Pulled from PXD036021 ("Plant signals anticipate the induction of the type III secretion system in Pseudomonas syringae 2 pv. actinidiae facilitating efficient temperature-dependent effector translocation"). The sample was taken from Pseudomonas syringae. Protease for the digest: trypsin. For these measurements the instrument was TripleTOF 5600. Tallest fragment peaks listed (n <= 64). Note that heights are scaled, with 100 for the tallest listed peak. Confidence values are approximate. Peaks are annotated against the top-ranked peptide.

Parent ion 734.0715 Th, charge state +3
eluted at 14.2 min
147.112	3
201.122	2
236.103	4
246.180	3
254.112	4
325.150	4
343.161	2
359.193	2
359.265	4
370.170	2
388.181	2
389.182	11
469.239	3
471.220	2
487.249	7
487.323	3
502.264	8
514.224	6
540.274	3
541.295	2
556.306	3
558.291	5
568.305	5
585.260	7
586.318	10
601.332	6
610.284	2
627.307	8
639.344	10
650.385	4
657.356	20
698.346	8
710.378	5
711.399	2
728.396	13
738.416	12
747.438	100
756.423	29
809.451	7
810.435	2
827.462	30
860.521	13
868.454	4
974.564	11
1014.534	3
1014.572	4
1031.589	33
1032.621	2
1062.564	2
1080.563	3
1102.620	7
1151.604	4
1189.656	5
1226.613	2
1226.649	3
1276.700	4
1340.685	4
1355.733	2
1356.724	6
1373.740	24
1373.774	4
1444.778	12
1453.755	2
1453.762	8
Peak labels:
- 147.112: y1
- 246.180: y2
- 359.265: y3
- 487.323: y4
- 650.385: y5
- 747.438: y6
- 860.521: y7
- 974.564: y8
- 1031.589: y9
- 1102.620: y10
- 1189.656: y11
- 1373.740: y13
- 1444.778: y14
- 201.122: b2
- 359.193: b4
- 487.249: b5
- 586.318: b6
- 657.356: b7
- 756.423: b8
- 827.462: b9
- 1340.685: b15
- 1453.762: b16
- 1355.733: y13-H2O
- 1356.724: y13-NH3
- 469.239: b5-H2O
- 568.305: b6-H2O
- 639.344: b7-H2O
- 738.416: b8-H2O
- 809.451: b9-H2O
- 810.435: b9-NH3
- 1080.563: b12-H2O
- 1151.604: b13-H2O
- 728.396: precursor-NH3+++
- 343.161: internal APSS
- 388.181: internal TGTQ
- 389.182: internal PYQ
- 502.264: internal LPYQ
- 514.224: internal PSSAGN
- 601.332: internal PYQLV
Assignment: VTGTQVAVAPSSAGNLPYQLVK
Conf.: 99%
PTMs: none
Chemical formula: C98H162N26O31
Theoretical neutral mass: 2199.1899 Da
Bond coverage: 18 of 21
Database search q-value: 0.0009
Residues whose order the peaks leave open: V1-T2, G3-T4, P10-S11